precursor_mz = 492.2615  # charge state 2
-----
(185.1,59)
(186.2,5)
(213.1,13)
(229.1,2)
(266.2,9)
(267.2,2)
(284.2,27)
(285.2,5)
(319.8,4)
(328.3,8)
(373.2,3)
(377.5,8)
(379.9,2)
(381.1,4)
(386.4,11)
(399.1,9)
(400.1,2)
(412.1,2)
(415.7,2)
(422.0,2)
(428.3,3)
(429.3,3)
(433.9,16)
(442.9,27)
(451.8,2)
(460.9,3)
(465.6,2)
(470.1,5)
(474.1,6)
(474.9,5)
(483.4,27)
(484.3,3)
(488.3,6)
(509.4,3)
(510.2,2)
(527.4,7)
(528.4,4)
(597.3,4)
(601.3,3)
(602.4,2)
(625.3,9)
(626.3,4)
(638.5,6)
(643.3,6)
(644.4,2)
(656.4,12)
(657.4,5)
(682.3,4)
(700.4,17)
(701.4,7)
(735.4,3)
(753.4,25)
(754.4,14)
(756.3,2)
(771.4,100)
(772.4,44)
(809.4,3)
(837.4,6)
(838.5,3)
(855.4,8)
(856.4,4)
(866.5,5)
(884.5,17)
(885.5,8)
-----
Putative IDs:
1. VIDEKDHK (prob. 99%)
Elemental formula: C42H70N12O15 | Share of listed intensity explained: 78% | Neutral mass: 982.508 Da | Residues the ladder does not order: none
What each peak is: a2 at 185.1 | b2 at 213.1 | y2-H2O at 266.2 | y2 at 284.2 | b3 at 328.3 | y6-H2O²⁺ at 377.5 | y3-H2O at 381.1 | y6²⁺ at 386.4 | y3 at 399.1 | y3+i at 400.1 | y7-H2O²⁺ at 433.9 | y7²⁺ at 442.9 | precursor-H2O²⁺ at 483.4 | y4-H2O at 509.4 | y4 at 527.4 | y5 at 656.4 | y5+i at 657.4 | b6-H2O at 682.3 | b6 at 700.4 | b6+i at 701.4 | y6-H2O at 753.4 | y6 at 771.4 | y6+i at 772.4 | a7 at 809.4 | b7 at 837.4 | b7+i at 838.5 | y7-H2O at 866.5 | y7 at 884.5 | y7+i at 885.5

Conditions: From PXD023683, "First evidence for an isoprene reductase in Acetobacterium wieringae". Recorded for this sample: organism: enrichment culture (Acetobacterium wieringae and Comamonas sp.); material: cells; medium: H2/bicarbonate minimal medium; treatment: isoprene; time: 10 days. The digestion used trypsin. Mass spectrometer Orbitrap Fusion Lumos, fragmentation HCD. Expect fragment mass errors of up to 0.5 m/z.